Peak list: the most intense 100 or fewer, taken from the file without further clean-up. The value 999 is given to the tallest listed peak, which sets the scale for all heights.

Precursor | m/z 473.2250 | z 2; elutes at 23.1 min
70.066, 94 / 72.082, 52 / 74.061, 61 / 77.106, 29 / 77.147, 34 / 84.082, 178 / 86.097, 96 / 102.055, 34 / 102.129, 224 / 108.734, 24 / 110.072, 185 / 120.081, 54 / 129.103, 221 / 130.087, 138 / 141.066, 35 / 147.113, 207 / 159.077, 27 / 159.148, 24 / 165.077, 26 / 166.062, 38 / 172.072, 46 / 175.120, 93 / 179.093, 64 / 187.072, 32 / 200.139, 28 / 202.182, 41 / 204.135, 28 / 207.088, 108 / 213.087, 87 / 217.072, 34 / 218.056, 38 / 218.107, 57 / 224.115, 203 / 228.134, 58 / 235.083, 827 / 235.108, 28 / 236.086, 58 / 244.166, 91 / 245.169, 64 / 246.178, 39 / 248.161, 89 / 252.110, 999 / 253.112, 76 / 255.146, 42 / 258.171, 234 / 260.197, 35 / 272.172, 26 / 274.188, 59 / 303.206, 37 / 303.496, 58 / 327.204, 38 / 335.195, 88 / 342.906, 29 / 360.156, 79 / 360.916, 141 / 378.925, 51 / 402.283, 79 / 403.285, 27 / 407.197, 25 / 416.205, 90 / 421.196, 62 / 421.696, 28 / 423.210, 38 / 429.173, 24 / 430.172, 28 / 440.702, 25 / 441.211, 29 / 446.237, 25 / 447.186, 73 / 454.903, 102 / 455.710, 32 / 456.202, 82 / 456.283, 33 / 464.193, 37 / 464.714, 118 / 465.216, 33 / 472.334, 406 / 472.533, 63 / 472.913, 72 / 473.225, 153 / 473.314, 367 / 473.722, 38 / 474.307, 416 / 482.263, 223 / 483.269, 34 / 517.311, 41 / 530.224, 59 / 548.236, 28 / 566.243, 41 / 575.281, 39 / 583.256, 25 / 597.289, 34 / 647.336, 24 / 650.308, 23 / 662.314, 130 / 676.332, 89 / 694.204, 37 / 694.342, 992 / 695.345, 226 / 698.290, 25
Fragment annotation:
ion	m/z
y1+	147.113
y2+	248.161
y3+	335.195
y4+	482.263
y5+	597.289
y6+	694.342
y7++	416.205
b2+	252.110
b4+	464.193
b6+	698.290
y1-H2O+	129.103
y1-NH3+	130.087
y6-H2O+	676.332
y7-H2O++	407.197
b2-NH3+	235.083
a2+	224.115
precursor-NH3++	464.714
precursor++	473.225
int(PD)	213.087
int(FS)	235.108
int(PDF)	360.156
int(PDFS)	447.186
int(PDFST)	548.236
immonium P	70.066
immonium T	74.061
immonium K-NH3	84.082
immonium H	110.072
immonium F	120.081
b2-NH3+ iso1	236.086
b2+ iso1	253.112
precursor-NH3++ iso1	465.216
precursor++ iso1	473.722
y4+ iso1	483.269
y6+ iso1	695.345
ID: NHPDFSTK, 99%
Monoisotopic mass: 944.4352 Da
Precursor error: +0.3 ppm
Explained intensity: 56%
Bond coverage: 7 of 7
Protein: Ubiquitin carboxyl-terminal hydrolase (Usp5, Q9VZU7)
Position in protein: 424-431
Organism: Drosophila melanogaster
Observed mass: 944.435 Da
Order not fixed by the main ion series: none

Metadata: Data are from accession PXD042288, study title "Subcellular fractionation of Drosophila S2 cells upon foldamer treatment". Sample: Drosophila melanogaster. Conditions of this sample: material: cultured cells; medium: Schneider's Drosophila medium; time: 48 h. Digest: trypsin. Fragment spectra were generated by HCD and measured on Q Exactive HF.